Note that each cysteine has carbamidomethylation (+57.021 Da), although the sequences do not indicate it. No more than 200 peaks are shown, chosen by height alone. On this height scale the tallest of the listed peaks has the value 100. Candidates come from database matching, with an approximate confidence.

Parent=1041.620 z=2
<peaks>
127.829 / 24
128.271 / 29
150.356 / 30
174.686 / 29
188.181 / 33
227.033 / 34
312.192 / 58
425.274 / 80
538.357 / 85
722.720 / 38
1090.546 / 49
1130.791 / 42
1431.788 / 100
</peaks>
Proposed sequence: TPIIIIPAATTSLITMLNAK
Estimated probability: 0.60
Matched peaks: 1431.788 y14, 538.357 b5, 425.274 b4, 312.192 b3

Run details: The biological source of the sample is Homo sapiens. The sample: strain: HCCLM3; material: cells; treatment: ionizing irradiation; extract: CRTC2 pull-down, tryptic digest. Proteins were cut into peptides with trypsin. Acquisition: HCD on Orbitrap Eclipse.